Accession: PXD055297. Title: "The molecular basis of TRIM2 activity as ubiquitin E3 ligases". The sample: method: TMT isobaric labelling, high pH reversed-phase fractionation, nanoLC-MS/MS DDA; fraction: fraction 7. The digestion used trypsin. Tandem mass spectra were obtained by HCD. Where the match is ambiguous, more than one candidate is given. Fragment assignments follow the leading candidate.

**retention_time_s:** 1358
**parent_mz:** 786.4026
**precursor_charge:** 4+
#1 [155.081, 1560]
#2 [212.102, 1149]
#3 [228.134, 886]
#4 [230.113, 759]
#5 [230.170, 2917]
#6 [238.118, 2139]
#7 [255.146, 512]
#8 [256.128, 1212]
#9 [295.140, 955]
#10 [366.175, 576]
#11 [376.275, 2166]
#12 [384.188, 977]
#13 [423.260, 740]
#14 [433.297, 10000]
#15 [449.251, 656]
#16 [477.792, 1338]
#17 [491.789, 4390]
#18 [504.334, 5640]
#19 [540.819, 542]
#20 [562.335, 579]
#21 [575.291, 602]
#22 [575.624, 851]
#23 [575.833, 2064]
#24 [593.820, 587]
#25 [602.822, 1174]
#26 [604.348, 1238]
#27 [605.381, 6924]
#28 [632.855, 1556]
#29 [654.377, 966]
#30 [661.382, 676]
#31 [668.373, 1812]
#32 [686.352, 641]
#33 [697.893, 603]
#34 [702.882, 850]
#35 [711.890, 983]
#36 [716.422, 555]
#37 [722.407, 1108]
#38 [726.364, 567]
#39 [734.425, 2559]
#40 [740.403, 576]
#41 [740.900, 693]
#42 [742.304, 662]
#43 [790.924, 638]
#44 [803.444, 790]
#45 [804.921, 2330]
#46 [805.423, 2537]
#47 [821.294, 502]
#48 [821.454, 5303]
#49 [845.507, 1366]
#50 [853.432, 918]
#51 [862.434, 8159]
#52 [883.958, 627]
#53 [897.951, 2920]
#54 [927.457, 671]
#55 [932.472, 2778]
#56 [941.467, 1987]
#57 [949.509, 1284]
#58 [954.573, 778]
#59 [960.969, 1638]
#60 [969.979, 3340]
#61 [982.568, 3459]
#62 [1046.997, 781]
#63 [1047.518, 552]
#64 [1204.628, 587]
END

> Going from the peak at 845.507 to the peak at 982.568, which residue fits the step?
Difference 137.061, in line with histidine (H) (residue mass 137.059).

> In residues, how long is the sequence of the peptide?
26 residues.

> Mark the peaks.
y1 = 376.275, y2 = 433.297, y3 = 504.334, y4 = 605.381, y5 = 734.425, y6 = 821.454, y7 = 949.509, y10 = 1204.628, y10(2+) = 602.822, b3 = 845.507, b3(2+) = 423.260, b4 = 982.568, b4(2+) = 491.789, b6(2+) = 575.833, b7(2+) = 604.348, b8(2+) = 632.855, b9(2+) = 668.373, b10(2+) = 711.890, b11(2+) = 740.403, b12(2+) = 804.921, b13(2+) = 862.434, b13(3+) = 575.291, b14(2+) = 897.951, b15(2+) = 941.467, b16(2+) = 969.979, y6-18 = 803.444, y10-18(2+) = 593.820, b10-18(2+) = 702.882, b13-18(2+) = 853.432, b16-18(2+) = 960.969, a4 = 954.573, internal GP = 155.081, internal GPG = 212.102, internal TQ = 230.113, internal PGT-18 = 238.118, internal PGT = 256.128, internal PGTQ = 384.188, intact tag = 230.170, b13(3+) 13C = 575.624, b11(2+) 13C = 740.900, b12(2+) 13C = 805.423

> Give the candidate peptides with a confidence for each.
(+229.16)-EK(+229.16)EHPAGGASGEDASGPGTQSETAGK(+229.16), very high, 99%

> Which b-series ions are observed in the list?
b3, b4, b6, b7, b8, b9, b10, b11, b12, b13, b14, b15 and b16.

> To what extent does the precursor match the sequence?
The theoretical m/z is 786.4019, which gives an error of +1.0 ppm.

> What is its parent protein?
Nuclear mitotic apparatus protein 1 (Numa1, E9Q7G0, Mus musculus), residues 1085 to 1110.

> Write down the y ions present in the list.
y1, y2, y3, y4, y5, y6, y7 and y10.